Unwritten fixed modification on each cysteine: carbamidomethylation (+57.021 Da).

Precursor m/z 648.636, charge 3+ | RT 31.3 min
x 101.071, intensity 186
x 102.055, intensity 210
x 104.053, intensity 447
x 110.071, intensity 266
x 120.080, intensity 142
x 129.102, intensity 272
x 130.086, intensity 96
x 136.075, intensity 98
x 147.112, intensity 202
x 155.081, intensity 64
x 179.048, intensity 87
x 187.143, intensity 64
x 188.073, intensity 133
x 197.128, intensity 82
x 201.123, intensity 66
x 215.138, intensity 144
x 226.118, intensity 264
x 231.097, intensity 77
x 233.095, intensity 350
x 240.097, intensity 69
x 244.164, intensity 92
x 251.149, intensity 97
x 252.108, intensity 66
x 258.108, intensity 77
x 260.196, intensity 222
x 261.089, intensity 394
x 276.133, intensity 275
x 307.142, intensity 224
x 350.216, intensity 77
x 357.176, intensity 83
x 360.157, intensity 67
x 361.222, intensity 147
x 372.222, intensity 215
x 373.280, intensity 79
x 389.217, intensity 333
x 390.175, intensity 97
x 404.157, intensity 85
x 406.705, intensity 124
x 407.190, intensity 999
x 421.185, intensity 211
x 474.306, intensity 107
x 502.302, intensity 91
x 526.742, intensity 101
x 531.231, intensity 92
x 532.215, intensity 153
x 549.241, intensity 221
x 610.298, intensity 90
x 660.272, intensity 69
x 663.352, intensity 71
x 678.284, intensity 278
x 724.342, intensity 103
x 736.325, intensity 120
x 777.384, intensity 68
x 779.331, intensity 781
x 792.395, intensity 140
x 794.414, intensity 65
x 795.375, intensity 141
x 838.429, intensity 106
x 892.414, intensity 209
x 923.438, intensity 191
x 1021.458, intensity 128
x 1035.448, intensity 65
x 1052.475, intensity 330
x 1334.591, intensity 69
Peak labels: 147.112 (y1), 307.142 (y2), 421.185 (y3), 549.241 (y4), 678.284 (y5), 779.331 (y6), 892.414 (y7), 1021.458 (y8), 1334.591 (y11), 736.325 (y12^2), 261.089 (b2), 360.157 (b3), 610.298 (b5), 724.342 (b6), 795.375 (b7), 923.438 (b8), 1052.475 (b9), 526.742 (b9^2), 129.102 (y1-18), 130.086 (y1-17), 404.157 (y3-17), 531.231 (y4-18), 532.215 (y4-17), 660.272 (y5-18), 1035.448 (b9-17), 233.095 (a2), 187.143 (internal-IT-28), 197.128 (internal-IT-18), 215.138 (internal-IT), 231.097 (internal-TE), 240.097 (internal-QE-18), 251.149 (internal-LH), 252.108 (internal-HN), 258.108 (internal-QE), 350.216 (internal-VLH), 101.071 (imm(Q)), 102.055 (imm(E)), 104.053 (imm(M)), 110.071 (imm(H))
Proposed peptides:
  MEVLHNAQEITEQNCK [high]
PTMs: only the fixed ones
Matched intensity: 62%
Backbone bonds with an ion: 14 of 15
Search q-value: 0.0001
Precursor neutral mass: 1942.886 Da
Residues the ladder does not order: M1-E2

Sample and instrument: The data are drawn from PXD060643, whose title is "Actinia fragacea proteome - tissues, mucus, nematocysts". The sample was sourced from Actinia fragacea. The sample: extract: SDT buffer protein extract, trypsin digest. Proteins were subjected to digestion with trypsin. The mass spectrometer used was Q Exactive HF, with HCD as the fragmentation method.